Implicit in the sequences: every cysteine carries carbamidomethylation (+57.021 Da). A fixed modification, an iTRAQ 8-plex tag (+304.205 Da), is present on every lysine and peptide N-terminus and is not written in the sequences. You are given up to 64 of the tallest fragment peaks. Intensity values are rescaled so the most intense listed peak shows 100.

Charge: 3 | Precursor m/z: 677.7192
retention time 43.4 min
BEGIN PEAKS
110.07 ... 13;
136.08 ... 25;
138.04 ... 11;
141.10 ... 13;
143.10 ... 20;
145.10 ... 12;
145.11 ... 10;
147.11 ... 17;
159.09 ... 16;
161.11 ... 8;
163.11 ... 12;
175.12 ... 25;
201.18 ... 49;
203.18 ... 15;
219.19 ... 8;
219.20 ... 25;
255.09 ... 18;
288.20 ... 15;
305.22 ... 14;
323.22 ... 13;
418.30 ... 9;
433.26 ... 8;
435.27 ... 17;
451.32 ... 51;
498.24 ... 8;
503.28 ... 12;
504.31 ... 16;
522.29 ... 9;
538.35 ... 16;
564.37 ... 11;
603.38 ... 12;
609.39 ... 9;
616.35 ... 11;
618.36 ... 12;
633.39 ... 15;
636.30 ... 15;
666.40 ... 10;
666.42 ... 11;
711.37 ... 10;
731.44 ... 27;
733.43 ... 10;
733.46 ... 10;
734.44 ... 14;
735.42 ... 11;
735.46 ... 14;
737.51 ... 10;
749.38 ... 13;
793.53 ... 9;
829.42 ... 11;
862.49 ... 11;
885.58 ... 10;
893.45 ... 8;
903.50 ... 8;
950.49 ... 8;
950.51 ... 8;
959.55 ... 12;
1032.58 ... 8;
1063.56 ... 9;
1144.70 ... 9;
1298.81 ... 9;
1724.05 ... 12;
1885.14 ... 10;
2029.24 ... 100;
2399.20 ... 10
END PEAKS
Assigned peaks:
m/z 175.12: y1+
m/z 305.22: whole tag
m/z 504.31: b2+
m/z 603.38: b3+
m/z 636.30: y6+
m/z 731.44: b4+
m/z 749.38: y7+
Top hit: QAVQPLVEILSTGSER (confidence 0.90)
Error: +2.1 ppm; Share of listed intensity explained: 13%; Protein match: C2 domain-containing protein (Ahy_A03g011911, A0A445DS26); Protein positions: 1300-1315; Organism: Arachis hypogaea; Neutral mass: 2030.136 Da; Order not fixed by the main ion series: Q1-A2, P5-I9, S11-E15

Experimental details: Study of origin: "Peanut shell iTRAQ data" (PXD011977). The sample comes from Arachis hypogaea. Conditions of this sample: run type: fraction series; material: shell; extract: high-pH reversed-phase peptide fraction; itraq channels: mixed treatment conditions. Proteolysis was carried out with trypsin. Spectra were acquired on TripleTOF 5600.